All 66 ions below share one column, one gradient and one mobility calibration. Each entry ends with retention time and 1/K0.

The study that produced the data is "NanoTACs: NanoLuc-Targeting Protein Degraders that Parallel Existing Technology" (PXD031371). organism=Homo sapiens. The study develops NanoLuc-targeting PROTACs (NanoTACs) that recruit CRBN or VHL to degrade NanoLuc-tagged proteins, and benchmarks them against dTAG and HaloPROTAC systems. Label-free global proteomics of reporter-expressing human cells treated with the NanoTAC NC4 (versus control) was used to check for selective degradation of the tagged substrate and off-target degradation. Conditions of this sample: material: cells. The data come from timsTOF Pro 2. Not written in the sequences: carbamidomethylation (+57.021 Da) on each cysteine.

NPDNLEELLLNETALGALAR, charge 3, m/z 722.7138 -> 1/K0 0.982, RT 112.9 min
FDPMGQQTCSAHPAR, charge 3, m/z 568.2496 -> 1/K0 0.795, RT 43.2 min
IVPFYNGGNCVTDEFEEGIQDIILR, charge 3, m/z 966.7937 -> 1/K0 1.032, RT 115.4 min
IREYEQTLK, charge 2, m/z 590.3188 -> 1/K0 0.895, RT 36.4 min
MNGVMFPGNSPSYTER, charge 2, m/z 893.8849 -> 1/K0 1.074, RT 71.8 min
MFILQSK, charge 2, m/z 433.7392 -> 1/K0 0.776, RT 59.5 min
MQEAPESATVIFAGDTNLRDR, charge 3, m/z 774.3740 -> 1/K0 1.037, RT 78.8 min
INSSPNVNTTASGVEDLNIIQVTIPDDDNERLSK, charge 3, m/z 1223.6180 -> 1/K0 1.123, RT 97.0 min
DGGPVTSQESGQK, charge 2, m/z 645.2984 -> 1/K0 0.909, RT 13.0 min
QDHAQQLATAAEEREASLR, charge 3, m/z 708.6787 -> 1/K0 0.961, RT 59.3 min
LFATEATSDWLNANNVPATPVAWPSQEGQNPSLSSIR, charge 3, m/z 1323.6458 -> 1/K0 1.163, RT 107.5 min
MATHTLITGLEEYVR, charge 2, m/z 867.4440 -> 1/K0 1.060, RT 90.0 min
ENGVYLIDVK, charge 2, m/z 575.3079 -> 1/K0 0.890, RT 71.6 min
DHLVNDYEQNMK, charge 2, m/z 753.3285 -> 1/K0 0.992, RT 48.4 min
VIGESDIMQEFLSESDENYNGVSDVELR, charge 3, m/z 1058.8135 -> 1/K0 1.060, RT 109.3 min
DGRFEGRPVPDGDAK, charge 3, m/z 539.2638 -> 1/K0 0.804, RT 38.1 min
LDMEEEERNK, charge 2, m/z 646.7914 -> 1/K0 0.925, RT 34.4 min
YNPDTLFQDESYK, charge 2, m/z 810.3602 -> 1/K0 1.013, RT 78.5 min
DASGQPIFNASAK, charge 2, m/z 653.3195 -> 1/K0 0.907, RT 51.7 min
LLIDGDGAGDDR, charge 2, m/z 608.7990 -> 1/K0 0.906, RT 54.6 min
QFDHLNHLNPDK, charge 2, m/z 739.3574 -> 1/K0 0.986, RT 42.1 min
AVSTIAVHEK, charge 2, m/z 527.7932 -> 1/K0 0.847, RT 15.4 min
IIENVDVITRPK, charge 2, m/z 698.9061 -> 1/K0 1.000, RT 58.3 min
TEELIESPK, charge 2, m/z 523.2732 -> 1/K0 0.855, RT 45.2 min
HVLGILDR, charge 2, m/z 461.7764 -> 1/K0 0.810, RT 54.8 min
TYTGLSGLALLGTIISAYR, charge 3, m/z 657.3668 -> 1/K0 0.975, RT 117.6 min
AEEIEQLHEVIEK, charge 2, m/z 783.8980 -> 1/K0 1.021, RT 64.9 min
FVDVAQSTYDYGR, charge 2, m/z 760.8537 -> 1/K0 1.001, RT 67.6 min
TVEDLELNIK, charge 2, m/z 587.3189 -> 1/K0 0.891, RT 68.9 min
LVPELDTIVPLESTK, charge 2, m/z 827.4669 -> 1/K0 1.072, RT 97.5 min
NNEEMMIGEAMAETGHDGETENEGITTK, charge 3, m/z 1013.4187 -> 1/K0 1.026, RT 83.3 min
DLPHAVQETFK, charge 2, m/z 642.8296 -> 1/K0 0.963, RT 64.0 min
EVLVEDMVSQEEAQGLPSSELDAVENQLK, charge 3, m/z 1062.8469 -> 1/K0 1.068, RT 107.9 min
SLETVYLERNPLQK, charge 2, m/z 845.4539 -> 1/K0 1.097, RT 74.6 min
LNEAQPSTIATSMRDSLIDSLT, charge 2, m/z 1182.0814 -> 1/K0 1.251, RT 104.8 min
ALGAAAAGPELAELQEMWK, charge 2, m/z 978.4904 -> 1/K0 1.131, RT 105.0 min
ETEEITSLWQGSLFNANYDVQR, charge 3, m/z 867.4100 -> 1/K0 0.982, RT 105.9 min
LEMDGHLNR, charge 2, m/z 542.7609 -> 1/K0 0.853, RT 39.6 min
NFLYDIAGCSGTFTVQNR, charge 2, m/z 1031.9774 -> 1/K0 1.165, RT 96.4 min
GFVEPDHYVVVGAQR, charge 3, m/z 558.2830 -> 1/K0 0.821, RT 67.7 min
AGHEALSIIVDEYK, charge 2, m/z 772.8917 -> 1/K0 1.025, RT 75.3 min
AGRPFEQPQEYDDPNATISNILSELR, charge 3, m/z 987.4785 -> 1/K0 1.018, RT 106.5 min
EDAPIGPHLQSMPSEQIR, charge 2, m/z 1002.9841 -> 1/K0 1.113, RT 69.6 min
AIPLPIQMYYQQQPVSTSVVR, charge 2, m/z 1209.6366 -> 1/K0 1.267, RT 100.0 min
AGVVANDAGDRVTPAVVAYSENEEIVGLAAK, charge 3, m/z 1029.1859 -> 1/K0 1.225, RT 93.4 min
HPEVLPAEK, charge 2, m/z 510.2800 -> 1/K0 0.829, RT 33.8 min
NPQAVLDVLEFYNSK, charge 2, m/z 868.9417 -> 1/K0 1.041, RT 102.7 min
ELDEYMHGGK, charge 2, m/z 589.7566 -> 1/K0 0.876, RT 41.1 min
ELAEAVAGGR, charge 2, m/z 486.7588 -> 1/K0 0.787, RT 40.5 min
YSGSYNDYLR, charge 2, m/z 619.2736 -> 1/K0 0.901, RT 56.9 min
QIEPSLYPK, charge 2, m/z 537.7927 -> 1/K0 0.873, RT 55.7 min
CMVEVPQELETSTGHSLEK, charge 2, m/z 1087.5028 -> 1/K0 1.202, RT 75.3 min
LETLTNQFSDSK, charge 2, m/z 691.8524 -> 1/K0 0.947, RT 59.1 min
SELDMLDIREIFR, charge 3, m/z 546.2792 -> 1/K0 0.817, RT 104.3 min
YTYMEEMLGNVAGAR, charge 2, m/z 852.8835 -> 1/K0 1.051, RT 94.6 min
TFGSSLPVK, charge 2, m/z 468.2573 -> 1/K0 0.797, RT 54.0 min
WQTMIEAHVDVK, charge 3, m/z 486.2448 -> 1/K0 0.801, RT 68.0 min
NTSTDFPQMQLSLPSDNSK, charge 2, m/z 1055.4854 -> 1/K0 1.185, RT 89.6 min
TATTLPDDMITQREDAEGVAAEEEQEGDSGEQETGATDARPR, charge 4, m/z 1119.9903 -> 1/K0 1.140, RT 77.9 min
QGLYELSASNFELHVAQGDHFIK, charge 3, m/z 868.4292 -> 1/K0 1.099, RT 93.4 min
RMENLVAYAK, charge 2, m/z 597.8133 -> 1/K0 0.918, RT 48.6 min
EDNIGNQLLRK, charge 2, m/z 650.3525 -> 1/K0 0.931, RT 48.8 min
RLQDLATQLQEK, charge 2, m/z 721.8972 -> 1/K0 0.989, RT 59.6 min
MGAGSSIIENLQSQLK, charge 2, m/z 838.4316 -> 1/K0 1.071, RT 92.9 min
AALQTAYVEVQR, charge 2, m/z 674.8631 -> 1/K0 0.991, RT 59.4 min
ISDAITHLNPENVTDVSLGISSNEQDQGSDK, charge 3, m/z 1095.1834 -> 1/K0 1.065, RT 91.9 min